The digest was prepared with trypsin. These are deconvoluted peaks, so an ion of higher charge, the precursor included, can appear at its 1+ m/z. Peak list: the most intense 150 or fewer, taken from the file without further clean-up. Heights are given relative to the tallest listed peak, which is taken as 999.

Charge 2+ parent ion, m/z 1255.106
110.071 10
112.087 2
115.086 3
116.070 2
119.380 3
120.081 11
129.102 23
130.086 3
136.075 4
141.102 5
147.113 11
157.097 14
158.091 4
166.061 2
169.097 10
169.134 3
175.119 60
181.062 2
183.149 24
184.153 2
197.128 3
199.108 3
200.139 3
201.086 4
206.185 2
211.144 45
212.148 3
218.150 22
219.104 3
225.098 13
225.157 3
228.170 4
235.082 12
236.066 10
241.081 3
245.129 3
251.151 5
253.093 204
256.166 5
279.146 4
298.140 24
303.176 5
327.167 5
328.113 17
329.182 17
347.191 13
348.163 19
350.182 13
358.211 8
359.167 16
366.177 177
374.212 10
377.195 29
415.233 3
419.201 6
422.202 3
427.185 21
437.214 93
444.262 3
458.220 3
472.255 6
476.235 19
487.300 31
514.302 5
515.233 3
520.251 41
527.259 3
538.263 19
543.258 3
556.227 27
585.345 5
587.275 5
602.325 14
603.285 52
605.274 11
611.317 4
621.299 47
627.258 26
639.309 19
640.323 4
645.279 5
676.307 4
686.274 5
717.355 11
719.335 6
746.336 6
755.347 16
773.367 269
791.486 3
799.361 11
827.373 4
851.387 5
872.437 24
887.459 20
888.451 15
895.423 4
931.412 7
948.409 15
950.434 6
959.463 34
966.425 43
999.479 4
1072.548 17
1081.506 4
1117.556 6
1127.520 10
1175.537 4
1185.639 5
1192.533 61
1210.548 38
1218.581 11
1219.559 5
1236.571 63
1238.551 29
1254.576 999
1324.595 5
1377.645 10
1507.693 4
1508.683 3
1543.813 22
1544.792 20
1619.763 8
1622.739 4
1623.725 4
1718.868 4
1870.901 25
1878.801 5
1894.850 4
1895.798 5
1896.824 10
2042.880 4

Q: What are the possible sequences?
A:
#1 DHLATTPDDPFNLLSVPAEEEAK [near certain]

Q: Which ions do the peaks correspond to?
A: Imm-H at 110.071, Imm-F at 120.081, y1-H2O at 129.102, y1-NH3 at 130.086, internal PA-CO at 141.102, y1 at 147.113, internal PA at 169.097, internal VP-CO at 169.134, internal VP at 197.128, internal TP at 199.108, y2-H2O at 200.139, internal AE at 201.086, y2 at 218.150, a2 at 225.098, b2-H2O at 235.082, internal PF at 245.129, internal HL at 251.151, b2 at 253.093, internal PAE at 298.140, internal PDD at 328.113, y3-H2O at 329.182, y3 at 347.191, b3-H2O at 348.163, b3 at 366.177, b4-H2O at 419.201, internal PAEE at 427.185, b4 at 437.214, y4-H2O at 458.220, internal PFNL at 472.255, y4 at 476.235, b5-H2O at 520.251, b5 at 538.263, internal PAEEE at 556.227, y5-H2O at 587.275, y5 at 605.274, a6 at 611.317, b6-H2O at 621.299, internal PAEEEA at 627.258, b6 at 639.309, y6 at 676.307, internal PDDPFN at 686.274, b13^2 at 719.335, y7-H2O at 755.347, y7 at 773.367, b8 at 851.387, y8 at 872.437, b9-H2O at 948.409, y9 at 959.463, b9 at 966.425, y10 at 1072.548, y11 at 1185.639, b11-H2O at 1192.533, b11 at 1210.548, b12 at 1324.595, y14 at 1543.813, b15-H2O at 1619.763, y17 at 1870.901

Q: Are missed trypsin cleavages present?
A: Count: 0.

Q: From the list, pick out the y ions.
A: y1, y2, y3, y4, y5, y6, y7, y8, y9, y10, y11, y14 and y17.

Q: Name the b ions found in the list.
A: b2, b3, b4, b5, b6, b8, b9, b11, b12 and b13.